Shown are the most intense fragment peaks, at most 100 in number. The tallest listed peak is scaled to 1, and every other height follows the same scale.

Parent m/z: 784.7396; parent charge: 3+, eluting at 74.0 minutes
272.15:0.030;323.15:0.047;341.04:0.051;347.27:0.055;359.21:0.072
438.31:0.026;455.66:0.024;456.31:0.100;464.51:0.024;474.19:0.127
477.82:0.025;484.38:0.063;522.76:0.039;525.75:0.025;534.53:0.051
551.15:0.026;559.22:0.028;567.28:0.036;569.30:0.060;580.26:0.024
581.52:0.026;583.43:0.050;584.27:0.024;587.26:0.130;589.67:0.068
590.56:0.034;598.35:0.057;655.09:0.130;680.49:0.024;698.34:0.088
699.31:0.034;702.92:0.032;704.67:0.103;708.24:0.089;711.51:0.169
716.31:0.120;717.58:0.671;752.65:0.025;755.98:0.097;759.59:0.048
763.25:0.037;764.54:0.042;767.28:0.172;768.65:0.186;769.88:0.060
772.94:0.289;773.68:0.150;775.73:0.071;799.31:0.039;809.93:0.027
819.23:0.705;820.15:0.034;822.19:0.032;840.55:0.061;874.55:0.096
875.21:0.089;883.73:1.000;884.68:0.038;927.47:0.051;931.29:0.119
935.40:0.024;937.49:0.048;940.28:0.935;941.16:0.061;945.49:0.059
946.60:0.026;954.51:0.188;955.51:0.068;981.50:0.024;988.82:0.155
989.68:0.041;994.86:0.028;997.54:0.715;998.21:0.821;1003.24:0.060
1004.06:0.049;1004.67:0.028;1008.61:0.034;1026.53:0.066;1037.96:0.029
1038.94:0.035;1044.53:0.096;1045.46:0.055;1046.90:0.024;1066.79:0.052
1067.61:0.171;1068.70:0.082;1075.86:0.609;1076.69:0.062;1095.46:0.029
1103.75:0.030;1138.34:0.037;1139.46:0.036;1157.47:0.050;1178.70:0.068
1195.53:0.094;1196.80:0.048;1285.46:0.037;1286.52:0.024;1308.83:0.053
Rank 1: SDK[+27.9949]DLETQVIQLNEQVHSLK - 75%; else [+27.9949]-SDKDLETQVIQLNEQVHSLK - 15%
Localization is not certain.
Peak labels, taking the likeliest candidate: y3 (347.27), y4 (484.38), y5 (583.43), y6 (711.51), y7 (840.55), y8 (954.51), y9 (1067.61), y10 (1195.53), y10++ (598.35), y11 (1308.83), y11++ (655.09), y12++ (704.67), y13++ (768.65), y14++ (819.23), y15++ (883.73), y16++ (940.28), y17++ (997.54), y18++ (1075.86), y18+++ (717.58), y19+++ (755.98), b3 (359.21), b4 (474.19), b5 (587.26), b6 (716.31), b8 (945.49), b9 (1044.53), y8-NH3 (937.49), y15-H2O++ (874.55), b5-H2O (569.30), b6-H2O (698.34), b7-H2O (799.31), b9-H2O (1026.53), y5 13C (584.27), b8 13C (946.60), y8 13C (955.51), b9 13C (1045.46), y9 13C (1068.70)

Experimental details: The study covers Mus musculus and Rattus norvegicus. Conditions of this sample: material: brain plasma membrane-enriched fraction; extract: solubilised in ComplexioLyte CL-91. The protein sample was treated with trypsin for digestion. Fragmentation type: CID. The fragment scans are low resolution (about ±0.5 m/z).